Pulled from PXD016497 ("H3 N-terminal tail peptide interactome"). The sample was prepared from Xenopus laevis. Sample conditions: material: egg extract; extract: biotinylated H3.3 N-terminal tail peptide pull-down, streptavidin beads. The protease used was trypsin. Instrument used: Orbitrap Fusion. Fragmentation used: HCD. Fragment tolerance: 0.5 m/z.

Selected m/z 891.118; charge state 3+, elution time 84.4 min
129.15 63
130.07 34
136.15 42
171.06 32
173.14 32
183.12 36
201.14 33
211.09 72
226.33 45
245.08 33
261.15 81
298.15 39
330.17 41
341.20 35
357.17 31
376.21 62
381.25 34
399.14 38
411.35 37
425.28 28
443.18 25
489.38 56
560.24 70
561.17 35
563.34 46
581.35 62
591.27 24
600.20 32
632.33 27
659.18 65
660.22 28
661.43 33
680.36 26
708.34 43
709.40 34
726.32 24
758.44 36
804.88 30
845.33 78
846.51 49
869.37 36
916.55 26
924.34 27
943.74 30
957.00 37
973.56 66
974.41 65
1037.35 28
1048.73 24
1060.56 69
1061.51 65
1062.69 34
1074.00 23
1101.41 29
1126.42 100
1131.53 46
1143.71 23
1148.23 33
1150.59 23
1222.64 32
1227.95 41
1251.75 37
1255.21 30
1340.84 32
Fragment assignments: 261.15 y2 +NK, 376.21 y3 +D, 489.38 y4 +I, 560.24 y5 +A, 659.18 y6 +V, 758.44 y7 +V, 845.33 y8 +S, 916.55 y9 +A, 973.56 y10 +G, 1060.56 y11 +S, 1131.53 y12 +A, 1037.35 y21 2+, 201.14 b2 +SL, 298.15 b3 +P, 411.35 b4 +L, 129.15 y1-H2O, 173.14 a2, 660.22 y6 isotope, 846.51 y8 isotope
Candidates:
1. SLPLSTPLVDGEDESASGASVVAIDNK, 99%
Modified residues: none
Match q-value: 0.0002